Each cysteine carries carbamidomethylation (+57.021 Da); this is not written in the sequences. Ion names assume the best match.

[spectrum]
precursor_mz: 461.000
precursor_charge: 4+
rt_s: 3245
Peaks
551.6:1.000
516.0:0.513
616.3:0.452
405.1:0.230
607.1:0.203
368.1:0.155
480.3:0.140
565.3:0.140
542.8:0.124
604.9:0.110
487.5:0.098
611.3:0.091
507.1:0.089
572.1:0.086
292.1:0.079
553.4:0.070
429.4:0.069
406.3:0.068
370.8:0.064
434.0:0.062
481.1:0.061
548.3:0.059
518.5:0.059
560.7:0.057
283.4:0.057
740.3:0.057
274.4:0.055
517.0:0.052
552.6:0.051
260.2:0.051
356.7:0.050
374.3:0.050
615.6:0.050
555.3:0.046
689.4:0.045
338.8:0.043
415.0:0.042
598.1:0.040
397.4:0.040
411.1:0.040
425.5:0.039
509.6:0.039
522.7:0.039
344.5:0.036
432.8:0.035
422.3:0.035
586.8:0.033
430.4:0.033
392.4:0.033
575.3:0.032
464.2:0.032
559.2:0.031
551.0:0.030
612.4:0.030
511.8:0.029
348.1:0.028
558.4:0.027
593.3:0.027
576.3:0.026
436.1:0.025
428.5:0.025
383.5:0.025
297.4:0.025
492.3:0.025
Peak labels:
551.6	y11^2
516.0	y10^2
616.3	y12^2
368.1	y11^3
480.3	y9^2
611.3	b5
260.2	y2
464.2	b4
612.4	b5 M+1
Best hit: M(+15.99)KSTFEAAGRVAKGMLK
P(correct): 99%
Mods: oxidation on M1
Chemical formula: C79H137N23O23S2
Explained intensity: 44%
Bonds covered: 6 of 16
Organism: Schizosaccharomyces pombe

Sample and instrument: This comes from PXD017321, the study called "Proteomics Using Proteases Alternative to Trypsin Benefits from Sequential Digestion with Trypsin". The sample material stems from Schizosaccharomyces pombe OY26. The sample: strain: oy26; material: whole cell lysate; extract: in-gel digest with AspN. The peptides come from proteins digested with Asp-N. Mass spectrometer: LTQ Orbitrap Elite. Fragmentation method: CID. Fragment tolerance: 0.5 m/z.